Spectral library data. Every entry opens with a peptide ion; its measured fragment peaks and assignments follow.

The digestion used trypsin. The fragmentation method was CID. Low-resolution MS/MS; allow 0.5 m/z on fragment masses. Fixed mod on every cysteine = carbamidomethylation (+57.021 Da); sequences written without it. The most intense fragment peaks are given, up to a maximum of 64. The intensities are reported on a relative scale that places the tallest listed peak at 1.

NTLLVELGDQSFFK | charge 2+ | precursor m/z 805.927
<peaks>
{828.38, 1.00} (y7)
{1070.46, 0.52} (y9)
{1169.57, 0.40} (y10)
{941.43, 0.38} (y8)
{1083.55, 0.22} (b10)
{528.25, 0.19} (y4)
{1170.65, 0.18}
{656.33, 0.17} (y5)
{1282.77, 0.17} (y11)
{1464.60, 0.17} (b13)
{670.33, 0.13} (b6)
{442.25, 0.12} (b4)
{1317.69, 0.11} (b12)
{653.36, 0.11} (b6-NH3)
{1036.51, 0.11}
{652.33, 0.10} (b6-H2O)
{937.41, 0.10} (b9-H2O)
{823.58, 0.10} (b8-NH3)
{979.50, 0.09}
{978.51, 0.09}
{1299.70, 0.09} (b12-H2O)
{441.34, 0.09} (y3)
{541.28, 0.09} (b5)
{962.41, 0.08}
{523.26, 0.08} (b5-H2O)
{971.27, 0.07}
{840.61, 0.07} (b8)
{1092.69, 0.07}
{1052.68, 0.06}
{913.14, 0.06}
{980.46, 0.05}
{1006.17, 0.05}
{667.19, 0.05}
{822.56, 0.05} (b8-H2O)
{868.41, 0.05}
{639.34, 0.05} (y5-NH3)
{329.20, 0.05} (b3)
{997.30, 0.05}
{892.57, 0.05}
{923.45, 0.05} (y8-H2O)
{976.62, 0.05}
{720.50, 0.04}
{294.28, 0.04} (y2)
{1091.62, 0.04}
{713.50, 0.04}
{666.26, 0.04}
{724.39, 0.04}
{1152.61, 0.04}
{887.60, 0.04}
{649.32, 0.04}
{1239.59, 0.04}
{677.11, 0.04}
{524.28, 0.04}
{1204.55, 0.04}
{866.38, 0.04}
{510.31, 0.04} (y4-H2O)
{955.47, 0.04} (b9)
{625.23, 0.04}
{651.36, 0.04}
{519.24, 0.04}
{904.86, 0.03}
{914.09, 0.03}
{949.15, 0.03}
{1065.53, 0.03} (b10-H2O)
</peaks>
Probability correct: 99%

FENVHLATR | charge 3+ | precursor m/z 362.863
<peaks>
{405.97, 1.00} (y7 2+)
{470.45, 0.62} (y8 2+)
{461.49, 0.56} (y8-H2O 2+)
{460.38, 0.17} (y4)
{186.08, 0.17}
{413.50, 0.16}
{120.10, 0.15} (Imm-F)
{277.20, 0.13} (b2)
{397.43, 0.11} (b7-H2O 2+ or y7-NH3 2+)
{477.99, 0.10}
{597.36, 0.08} (y5)
{471.37, 0.08}
{462.33, 0.07}
{406.86, 0.05}
{230.32, 0.04}
{388.53, 0.04}
{276.29, 0.03} (y2)
{110.10, 0.03} (Imm-H)
{236.26, 0.03}
{175.12, 0.03} (y1)
{627.32, 0.03} (b5)
{598.40, 0.03} (y5 13C)
{490.27, 0.03} (b4)
{347.30, 0.02} (y3)
{233.14, 0.02}
{231.18, 0.02}
{129.12, 0.02}
{452.07, 0.02}
{187.11, 0.02}
{219.14, 0.02}
{278.24, 0.02}
{214.10, 0.02}
{237.20, 0.02}
{475.65, 0.02}
{147.16, 0.02}
{464.30, 0.02}
{204.10, 0.02}
{378.02, 0.02}
{463.23, 0.02}
{414.43, 0.02}
{476.43, 0.02}
{289.23, 0.01}
{121.17, 0.01}
{226.22, 0.01}
{223.16, 0.01}
{130.14, 0.01}
{478.99, 0.01}
{452.99, 0.01}
{391.33, 0.01}
{274.23, 0.01}
{480.31, 0.01}
{235.16, 0.01}
{185.17, 0.01}
{492.90, 0.01}
{447.25, 0.01}
{209.13, 0.01}
</peaks>
Probability correct: 99%

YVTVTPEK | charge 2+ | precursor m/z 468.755
<peaks>
{674.41, 1.00} (y6)
{235.17, 0.27} (a2)
{263.17, 0.18} (b2)
{675.39, 0.13} (y6 13C)
{573.35, 0.07} (y5)
{328.80, 0.07} (y6-H2O 2+)
{474.27, 0.07} (y4)
{378.32, 0.05} (y7-H2O 2+)
{136.07, 0.04}
{755.45, 0.03} (y7-H2O)
{486.34, 0.02}
{684.42, 0.02}
{546.28, 0.02}
{773.44, 0.02}
{656.31, 0.02}
{190.13, 0.02}
{616.53, 0.02}
{587.06, 0.02}
{337.56, 0.02}
{346.27, 0.01}
{648.41, 0.01}
{571.24, 0.01}
{772.44, 0.01} (b7-H2O)
{475.26, 0.01} (y4 13C)
{847.40, 0.01}
{564.29, 0.01} (b5)
{736.45, 0.01}
{201.10, 0.01}
</peaks>
Probability correct: 99%

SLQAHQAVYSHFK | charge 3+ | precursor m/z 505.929
<peaks>
{658.51, 1.00} (y11 2+)
{649.65, 0.61}
{594.46, 0.39} (y10 2+)
{681.34, 0.23} (y5)
{650.33, 0.17}
{558.97, 0.14} (y9 2+)
{173.11, 0.12} (a2)
{519.27, 0.12} (b5-H2O)
{825.43, 0.12}
{347.30, 0.09}
{380.56, 0.08}
{370.39, 0.08}
{621.28, 0.08}
{682.37, 0.08} (y5 13C)
{341.21, 0.08}
{520.25, 0.08}
{654.32, 0.07}
{365.47, 0.07}
{619.38, 0.07}
{418.35, 0.07}
{821.42, 0.07}
{518.24, 0.06} (y4)
{616.25, 0.06}
{730.31, 0.06}
{360.35, 0.06}
{736.40, 0.06} (b7)
{659.37, 0.06}
{618.37, 0.05}
{201.09, 0.05} (b2)
{228.12, 0.05}
{427.47, 0.05}
{371.42, 0.05}
{348.34, 0.05}
{413.33, 0.05}
{374.37, 0.05}
{713.32, 0.05}
{368.79, 0.05}
{692.77, 0.05}
{419.35, 0.04}
{780.41, 0.04} (y6)
{232.18, 0.04}
{372.44, 0.04}
{824.39, 0.04}
{585.52, 0.04}
{589.37, 0.04}
{381.44, 0.04}
{373.42, 0.04}
{826.40, 0.04}
{620.40, 0.04}
{602.58, 0.04}
{359.42, 0.04}
{420.29, 0.04}
{260.25, 0.04}
{640.64, 0.04}
{276.21, 0.03}
{591.32, 0.03}
{622.28, 0.03}
{655.27, 0.03}
{720.39, 0.03}
{422.28, 0.03}
{354.54, 0.03}
{552.27, 0.03}
{685.47, 0.03}
{588.42, 0.03}
</peaks>
Probability correct: 99%

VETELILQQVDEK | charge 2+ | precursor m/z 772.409
<peaks>
{859.55, 1.00} (y7)
{972.63, 0.49} (y8)
{1034.41, 0.46}
{1083.86, 0.38}
{1052.27, 0.37}
{685.47, 0.33} (b6)
{1084.81, 0.32}
{1035.24, 0.32}
{1153.70, 0.31} (b10)
{618.41, 0.31} (y5)
{1051.32, 0.30}
{622.99, 0.28}
{936.88, 0.27}
{887.82, 0.26}
{491.49, 0.25}
{391.33, 0.24} (y3)
{544.35, 0.21} (a5)
{1085.69, 0.20} (y9)
{860.55, 0.18} (y7 13C)
{693.29, 0.18}
{1054.54, 0.17} (b9)
{572.36, 0.17} (b5)
{684.65, 0.17}
{1053.19, 0.16}
{490.34, 0.16} (y4)
{994.81, 0.15}
{798.61, 0.15} (b7)
{884.63, 0.15}
{888.67, 0.13}
{926.71, 0.13} (b8)
{973.63, 0.13} (y8 13C)
{903.58, 0.13}
{977.76, 0.13}
{927.73, 0.12}
{1154.71, 0.12} (b10 13C)
{686.46, 0.11} (b6 13C)
{991.37, 0.11}
{1315.82, 0.11} (y11)
{554.39, 0.11} (b5-H2O)
{900.29, 0.11}
{935.84, 0.11}
{899.37, 0.10}
{926.04, 0.10}
{1397.76, 0.09} (b12)
{641.55, 0.09}
{904.43, 0.09}
{678.48, 0.09}
{586.43, 0.09}
{623.99, 0.09}
{640.54, 0.09}
{687.48, 0.09}
{780.50, 0.09} (b7-H2O)
{824.41, 0.09}
{836.64, 0.08}
{797.98, 0.08}
{600.39, 0.08} (y5-H2O)
{615.44, 0.08}
{871.65, 0.08}
{694.14, 0.08}
{978.54, 0.08}
{276.27, 0.08} (y2)
{848.68, 0.08}
{814.16, 0.08}
{679.52, 0.08}
</peaks>
Probability correct: 90%